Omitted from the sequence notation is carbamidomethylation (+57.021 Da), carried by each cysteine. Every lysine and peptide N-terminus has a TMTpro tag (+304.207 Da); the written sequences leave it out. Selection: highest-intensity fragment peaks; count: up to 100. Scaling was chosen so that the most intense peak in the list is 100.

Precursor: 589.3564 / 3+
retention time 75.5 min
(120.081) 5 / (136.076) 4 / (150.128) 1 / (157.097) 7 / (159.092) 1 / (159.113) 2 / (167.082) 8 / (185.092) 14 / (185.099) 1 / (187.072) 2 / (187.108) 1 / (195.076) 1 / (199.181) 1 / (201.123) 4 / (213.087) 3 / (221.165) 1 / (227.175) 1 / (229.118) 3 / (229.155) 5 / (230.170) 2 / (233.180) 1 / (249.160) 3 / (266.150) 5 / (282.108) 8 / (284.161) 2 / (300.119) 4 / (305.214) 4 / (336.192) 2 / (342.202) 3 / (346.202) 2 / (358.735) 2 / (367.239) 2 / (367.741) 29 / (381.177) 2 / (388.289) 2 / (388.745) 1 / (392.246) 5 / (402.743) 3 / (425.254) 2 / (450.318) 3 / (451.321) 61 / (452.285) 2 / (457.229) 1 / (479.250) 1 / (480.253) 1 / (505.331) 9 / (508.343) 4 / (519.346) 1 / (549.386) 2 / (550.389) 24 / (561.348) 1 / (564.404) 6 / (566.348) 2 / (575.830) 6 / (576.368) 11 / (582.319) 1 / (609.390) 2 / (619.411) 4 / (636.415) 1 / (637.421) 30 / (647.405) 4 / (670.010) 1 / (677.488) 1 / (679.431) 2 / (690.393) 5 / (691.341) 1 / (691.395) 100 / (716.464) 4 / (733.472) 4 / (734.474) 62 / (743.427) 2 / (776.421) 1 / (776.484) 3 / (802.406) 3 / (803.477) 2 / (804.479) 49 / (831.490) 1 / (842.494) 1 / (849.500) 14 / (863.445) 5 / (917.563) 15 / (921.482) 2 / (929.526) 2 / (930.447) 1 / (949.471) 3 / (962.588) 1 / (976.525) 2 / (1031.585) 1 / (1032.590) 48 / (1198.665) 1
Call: SLADILDPSVK (firm, 99%)
PTMs: only the fixed ones
Calculated monoisotopic mass: 1765.0482 Da
Error: -0.5 ppm
Explained intensity: 82%
Backbone bonds with an ion: 10 of 10
Precursor neutral mass: 1765.047 Da
Order taken from the database: none
Annotated peaks: [(451.321, "y1"), (550.389, "y2"), (637.421, "y3"), (734.474, "y4"), (367.741, "y4(2+)"), (849.500, "y5"), (425.254, "y5(2+)"), (962.588, "y6"), (392.246, "b1"), (505.331, "b2"), (576.368, "b3"), (691.395, "b4"), (804.479, "b5"), (917.563, "b6"), (1032.590, "b7"), (619.411, "y3-18"), (716.464, "y4-18"), (358.735, "y4-18(2+)"), (831.490, "y5-18"), (1198.665, "b9-18"), (776.484, "a5"), (157.097, "int PS-28"), (159.113, "int SV-28"), (167.082, "int PS-18"), (185.092, "int PS"), (187.072, "int AD"), (187.108, "int SV"), (199.181, "int IL-28"), (201.123, "int DI-28"), (213.087, "int DP"), (227.175, "int IL"), (229.118, "int DI"), (266.150, "int PSV-18"), (282.108, "int DPS-18"), (284.161, "int PSV"), (300.119, "int DPS"), (342.202, "int DIL"), (457.229, "int DILD"), (305.214, "tag ion")]

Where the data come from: Biological source: Mus musculus. The sample: extract: streptavidin-enriched biotinylated proteins; fraction: fraction 7. Digest: trypsin. These are HCD spectra.